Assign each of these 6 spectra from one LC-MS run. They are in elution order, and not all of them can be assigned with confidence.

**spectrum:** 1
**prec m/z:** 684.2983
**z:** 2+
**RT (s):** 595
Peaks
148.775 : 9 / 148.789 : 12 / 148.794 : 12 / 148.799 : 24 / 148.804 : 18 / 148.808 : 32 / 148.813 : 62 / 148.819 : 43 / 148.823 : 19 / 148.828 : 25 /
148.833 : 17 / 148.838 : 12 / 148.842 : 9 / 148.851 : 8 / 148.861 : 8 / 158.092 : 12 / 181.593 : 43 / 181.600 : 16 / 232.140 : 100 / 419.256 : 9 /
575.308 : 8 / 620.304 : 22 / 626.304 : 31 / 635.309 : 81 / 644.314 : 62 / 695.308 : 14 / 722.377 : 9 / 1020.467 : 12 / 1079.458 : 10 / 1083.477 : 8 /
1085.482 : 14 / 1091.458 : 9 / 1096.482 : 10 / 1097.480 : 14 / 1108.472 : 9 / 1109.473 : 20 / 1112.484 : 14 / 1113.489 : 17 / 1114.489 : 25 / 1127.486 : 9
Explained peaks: {"232.140": "y(2)", "695.308": "y(7)", "419.256": "b(1)", "158.092": "y(1)-NH3", "575.308": "b(3)-H3PO4", "722.377": "b(4)-H3PO4", "635.309": "p-H3PO4^2"}
Top candidate: (tmtpro)-NSS(ph)FSGGDGR
Confidence in the match: medium
Other possibilities: (tmtpro)-NS(ph)SFSGGDGR [very low]

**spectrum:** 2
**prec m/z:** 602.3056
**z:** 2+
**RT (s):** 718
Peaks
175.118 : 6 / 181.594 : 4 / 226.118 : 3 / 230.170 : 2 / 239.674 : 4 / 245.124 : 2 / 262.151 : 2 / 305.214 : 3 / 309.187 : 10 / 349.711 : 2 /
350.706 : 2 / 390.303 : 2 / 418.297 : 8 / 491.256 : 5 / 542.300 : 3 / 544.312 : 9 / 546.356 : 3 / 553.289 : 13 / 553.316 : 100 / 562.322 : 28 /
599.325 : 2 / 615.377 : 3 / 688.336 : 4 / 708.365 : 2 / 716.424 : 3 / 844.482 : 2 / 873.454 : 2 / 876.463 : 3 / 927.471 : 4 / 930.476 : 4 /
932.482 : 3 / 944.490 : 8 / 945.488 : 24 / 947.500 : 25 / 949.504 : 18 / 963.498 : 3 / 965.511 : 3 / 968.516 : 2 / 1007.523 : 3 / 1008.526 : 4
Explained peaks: {"175.118": "y(1)", "262.151": "y(2)", "491.256": "y(4)", "418.297": "b(1)", "546.356": "b(2)", "245.124": "y(2)-NH3", "688.336": "y(6)-H3PO4", "615.377": "b(3)-H3PO4", "716.424": "b(4)-H3PO4", "844.482": "b(5)-H3PO4", "390.303": "a(1)", "553.316": "p-H3PO4^2", "305.214": "cleaved tag"}
Top candidate: (tmtpro)-LQS(ph)TQSR
Confidence in the match: fairly high
Other possibilities: none
Theoretical neutral mass: 1202.5981 Da | Intensity explained: 43% | Residues whose order the peaks leave open: T4-Q5

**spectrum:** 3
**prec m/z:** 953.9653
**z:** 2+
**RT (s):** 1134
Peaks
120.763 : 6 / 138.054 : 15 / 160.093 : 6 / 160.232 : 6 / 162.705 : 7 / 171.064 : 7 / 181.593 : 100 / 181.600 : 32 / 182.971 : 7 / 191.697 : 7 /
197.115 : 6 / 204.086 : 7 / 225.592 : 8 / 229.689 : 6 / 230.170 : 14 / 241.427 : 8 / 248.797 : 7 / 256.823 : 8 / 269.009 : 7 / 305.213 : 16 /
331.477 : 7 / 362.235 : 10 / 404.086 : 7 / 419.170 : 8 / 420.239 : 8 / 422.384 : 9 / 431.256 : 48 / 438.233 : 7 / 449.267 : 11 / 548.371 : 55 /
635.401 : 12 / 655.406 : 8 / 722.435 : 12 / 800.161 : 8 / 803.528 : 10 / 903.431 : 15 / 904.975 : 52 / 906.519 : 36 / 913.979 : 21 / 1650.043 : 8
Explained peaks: {"548.371": "y(2)", "635.401": "y(3)", "722.435": "y(4)", "906.519": "y(6)", "362.235": "b(1)", "449.267": "b(2)", "431.256": "b(2)-H2O", "903.431": "b(6)-H3PO4", "904.975": "p-H3PO4^2", "305.213": "cleaved tag"}
Top candidate: (tmtpro)-GSPC(cam)NT(ph)PSSSPK(tmtpro)
Confidence in the match: low
Other possibilities: (tmtpro)-GS(ph)PC(cam)NTPSSSPK(tmtpro) [low]

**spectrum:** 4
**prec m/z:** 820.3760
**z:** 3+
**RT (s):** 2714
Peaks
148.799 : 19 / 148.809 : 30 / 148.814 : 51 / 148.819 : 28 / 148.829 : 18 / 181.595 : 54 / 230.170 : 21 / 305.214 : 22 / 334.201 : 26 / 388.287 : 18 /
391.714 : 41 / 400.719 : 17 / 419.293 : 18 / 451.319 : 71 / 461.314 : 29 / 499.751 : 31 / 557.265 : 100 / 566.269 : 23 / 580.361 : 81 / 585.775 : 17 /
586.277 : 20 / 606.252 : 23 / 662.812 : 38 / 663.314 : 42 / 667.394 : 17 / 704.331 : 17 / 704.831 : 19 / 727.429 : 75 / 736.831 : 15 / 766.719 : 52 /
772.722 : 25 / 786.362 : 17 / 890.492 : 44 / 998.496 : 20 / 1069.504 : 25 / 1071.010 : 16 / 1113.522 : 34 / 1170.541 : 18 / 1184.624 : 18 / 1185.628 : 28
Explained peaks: {"451.319": "y(1)", "580.361": "y(2)", "727.429": "y(3)", "890.492": "y(4)", "461.314": "b(1)", "606.252": "b(7)^2", "1184.624": "y(8)-CH4SO", "667.394": "b(3)-H3PO4", "334.201": "b(3)-H3PO4^2", "391.714": "b(4)-H3PO4^2", "998.496": "b(6)-H3PO4", "499.751": "b(6)-H3PO4^2", "1113.522": "b(7)-H3PO4", "557.265": "b(7)-H3PO4^2", "1170.541": "b(8)-H3PO4", "585.775": "b(8)-H3PO4^2", "662.812": "b(10)-H3PO4^2", "305.214": "cleaved tag", "586.277": "b(8)-H3PO4^2+i", "663.314": "b(10)-H3PO4^2+i"}
Top candidate: (tmtpro)-RHS(ph)DTDDGPGM(ox)YFEK(tmtpro)
Confidence in the match: high
Other possibilities: none
Theoretical neutral mass: 2458.1121 Da | Intensity explained: 60% | Residues whose order the peaks leave open: H2-D7, G8-M11

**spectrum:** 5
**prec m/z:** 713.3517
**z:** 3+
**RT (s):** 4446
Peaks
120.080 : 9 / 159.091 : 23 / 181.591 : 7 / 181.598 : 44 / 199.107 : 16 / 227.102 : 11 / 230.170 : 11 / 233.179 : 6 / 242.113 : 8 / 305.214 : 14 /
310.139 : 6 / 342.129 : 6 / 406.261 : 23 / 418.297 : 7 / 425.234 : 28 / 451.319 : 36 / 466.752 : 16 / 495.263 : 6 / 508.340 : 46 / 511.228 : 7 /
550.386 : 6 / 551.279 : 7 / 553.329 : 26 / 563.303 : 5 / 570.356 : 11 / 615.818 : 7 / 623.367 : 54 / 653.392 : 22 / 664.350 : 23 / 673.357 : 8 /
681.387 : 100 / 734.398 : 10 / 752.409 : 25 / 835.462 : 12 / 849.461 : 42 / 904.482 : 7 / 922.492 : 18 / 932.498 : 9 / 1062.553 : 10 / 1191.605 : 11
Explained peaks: {"451.319": "y(1)", "508.340": "y(2)", "623.367": "y(3)", "752.409": "y(4)", "849.461": "y(5)", "425.234": "y(5)^2", "406.261": "b(1)", "553.329": "b(2)", "681.387": "b(3)", "835.462": "b(5)", "922.492": "b(6)", "734.398": "y(4)-H2O", "932.498": "y(6)-H3PO4", "466.752": "y(6)-H3PO4^2", "904.482": "b(6)-H2O", "1191.605": "b(8)-H3PO4", "653.392": "a(3)", "199.107": "internal PE-CO", "227.102": "internal PE", "242.113": "internal PGS", "342.129": "internal PED", "120.080": "immonium F", "159.091": "immonium W", "305.214": "cleaved tag"}
Top candidate: (tmtpro)-TFQPGSWT(ph)PEDGK(tmtpro)
Confidence in the match: high
Other possibilities: none
Theoretical neutral mass: 2137.0378 Da | Intensity explained: 77% | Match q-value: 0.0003 | Residues whose order the peaks leave open: P4-G5, W7-T8

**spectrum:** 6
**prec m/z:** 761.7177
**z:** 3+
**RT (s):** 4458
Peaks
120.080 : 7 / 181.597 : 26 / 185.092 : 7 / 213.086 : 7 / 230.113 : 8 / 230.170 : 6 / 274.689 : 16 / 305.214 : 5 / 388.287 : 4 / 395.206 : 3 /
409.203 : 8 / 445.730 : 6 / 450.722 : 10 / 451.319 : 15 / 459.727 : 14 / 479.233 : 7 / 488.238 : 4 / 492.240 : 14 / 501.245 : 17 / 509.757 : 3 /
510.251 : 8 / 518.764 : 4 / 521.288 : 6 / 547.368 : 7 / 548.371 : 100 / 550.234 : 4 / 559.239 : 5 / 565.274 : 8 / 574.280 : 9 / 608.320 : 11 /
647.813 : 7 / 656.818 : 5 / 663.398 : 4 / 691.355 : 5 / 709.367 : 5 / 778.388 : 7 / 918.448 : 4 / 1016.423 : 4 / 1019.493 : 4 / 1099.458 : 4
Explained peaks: {"451.319": "y(1)", "548.371": "y(2)", "274.689": "y(2)^2", "663.398": "y(3)", "521.288": "b(2)", "608.320": "b(3)", "709.367": "b(4)", "691.355": "b(4)-H2O", "778.388": "b(5)-H3PO4", "1016.423": "b(7)-H2O", "185.092": "internal PD-CO", "213.086": "internal PD", "230.113": "internal TQ", "120.080": "immonium F", "305.214": "cleaved tag"}
Top candidate: (tmtpro)-SESTS(ph)GTTQFIPDPK(tmtpro)
Confidence in the match: fairly high
Other possibilities: (tmtpro)-SESTSGT(ph)TQFIPDPK(tmtpro) [very low]
Theoretical neutral mass: 2282.1329 Da | Intensity explained: 52% | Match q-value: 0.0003 | Residues whose order the peaks leave open: S1-E2, S5-P12

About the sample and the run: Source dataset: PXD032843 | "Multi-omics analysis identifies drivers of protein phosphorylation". The material is from Mus musculus. Sample conditions: strain: Collaborative Cross strains (mixed in multiplex); material: heart; treatment: fasted 6 hours; extract: Fe-NTA phosphopeptide enrichment; multiplexed samples: male and female mice of 58 Collaborative Cross strains plus pooled reference. Proteins were cut into peptides with trypsin. Method used for fragmentation: HCD.